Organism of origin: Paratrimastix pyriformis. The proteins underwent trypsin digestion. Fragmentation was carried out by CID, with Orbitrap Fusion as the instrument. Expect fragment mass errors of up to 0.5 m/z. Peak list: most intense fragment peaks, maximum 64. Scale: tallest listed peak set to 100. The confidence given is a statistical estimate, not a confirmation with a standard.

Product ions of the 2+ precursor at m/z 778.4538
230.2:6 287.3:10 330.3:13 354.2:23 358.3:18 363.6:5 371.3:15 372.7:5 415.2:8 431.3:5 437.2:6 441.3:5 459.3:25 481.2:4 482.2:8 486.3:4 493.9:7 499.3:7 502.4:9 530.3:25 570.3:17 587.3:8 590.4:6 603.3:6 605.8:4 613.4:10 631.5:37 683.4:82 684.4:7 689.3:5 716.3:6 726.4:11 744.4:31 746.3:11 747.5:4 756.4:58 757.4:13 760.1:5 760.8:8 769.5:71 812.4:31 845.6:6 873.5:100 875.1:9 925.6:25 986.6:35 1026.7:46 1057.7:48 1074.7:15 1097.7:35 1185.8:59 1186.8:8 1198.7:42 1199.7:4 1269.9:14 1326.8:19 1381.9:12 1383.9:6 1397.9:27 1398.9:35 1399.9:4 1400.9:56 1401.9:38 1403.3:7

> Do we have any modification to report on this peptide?
Yes, it has a TMT 6/10/11-plex tag on the N-terminus.

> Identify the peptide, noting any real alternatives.
(tmt)-GATATIELAQPVR
Reliability: confident

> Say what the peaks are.
287.3 (b1); 330.3 (a2); 354.2 (y3-NH3); 358.3 (b2); 371.3 (y3); 431.3 (a3); 441.3 (b3-H2O); 459.3 (b3); 482.2 (y4-NH3); 499.3 (y4); 502.4 (a4); 530.3 (b4); 570.3 (y5); 603.3 (a5); 613.4 (b5-H2O); 631.5 (b5); 683.4 (y6); 684.4 (y6 iso1); 744.4 (b6); 769.5 (precursor-H2O++); 812.4 (y7); 845.6 (a7); 873.5 (b7); 925.6 (y8); 986.6 (b8); 1026.7 (y9); 1057.7 (b9); 1097.7 (y10); 1185.8 (b10); 1186.8 (b10 iso1); 1198.7 (y11); 1199.7 (y11 iso1); 1269.9 (y12); 1381.9 (b12)

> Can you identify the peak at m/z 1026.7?
What appears at m/z 1026.7 is y9, namely the last 9 residues (TIELAQPVR), charge 1+.

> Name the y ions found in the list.
y3, y4, y5, y6, y7, y8, y9, y10, y11 and y12.